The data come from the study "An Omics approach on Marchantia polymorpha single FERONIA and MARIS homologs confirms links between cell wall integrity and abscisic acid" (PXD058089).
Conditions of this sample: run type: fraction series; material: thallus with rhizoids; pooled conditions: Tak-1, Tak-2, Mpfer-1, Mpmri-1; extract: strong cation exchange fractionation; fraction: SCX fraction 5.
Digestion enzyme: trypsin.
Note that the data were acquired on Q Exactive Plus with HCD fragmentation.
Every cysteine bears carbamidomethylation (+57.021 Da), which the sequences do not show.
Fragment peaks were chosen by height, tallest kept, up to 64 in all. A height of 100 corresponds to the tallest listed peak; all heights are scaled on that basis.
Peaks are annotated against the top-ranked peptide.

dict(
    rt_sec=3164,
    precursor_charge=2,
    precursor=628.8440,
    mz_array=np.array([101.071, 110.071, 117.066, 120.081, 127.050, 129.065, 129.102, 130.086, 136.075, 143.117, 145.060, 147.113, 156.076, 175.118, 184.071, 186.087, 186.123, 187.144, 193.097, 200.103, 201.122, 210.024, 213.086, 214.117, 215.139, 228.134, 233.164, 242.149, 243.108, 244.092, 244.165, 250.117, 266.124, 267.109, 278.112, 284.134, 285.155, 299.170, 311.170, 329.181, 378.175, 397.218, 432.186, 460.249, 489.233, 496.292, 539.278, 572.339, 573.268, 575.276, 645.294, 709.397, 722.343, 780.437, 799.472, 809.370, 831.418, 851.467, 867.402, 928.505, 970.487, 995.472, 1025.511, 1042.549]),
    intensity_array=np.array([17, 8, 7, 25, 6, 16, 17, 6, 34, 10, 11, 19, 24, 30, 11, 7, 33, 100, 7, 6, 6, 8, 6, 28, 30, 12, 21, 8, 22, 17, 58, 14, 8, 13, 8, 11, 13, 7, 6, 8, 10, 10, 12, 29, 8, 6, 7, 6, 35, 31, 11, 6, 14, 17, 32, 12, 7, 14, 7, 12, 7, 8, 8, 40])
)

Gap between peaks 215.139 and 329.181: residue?
gap=114.042; residue=asparagine (N); residue mass=114.043

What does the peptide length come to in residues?
Number of residues: 12.

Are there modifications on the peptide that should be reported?
No reportable modification.

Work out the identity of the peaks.
imm Q = 101.07; y(1)-H2O = 129.10; y(1)-NH3 = 130.09; y(1) = 147.11; a(2) = 187.14; b(2) = 215.14; int(GGI) = 228.13; int(EGG) = 244.09; y(2) = 244.17; int(GIQ) = 299.17; b(3)-H2O = 311.17; b(3) = 329.18; y(5) = 572.34; y(8) = 799.47; y(9) = 928.51; y(10) = 1042.55

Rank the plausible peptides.
TLNEGGIQSIPK, 99%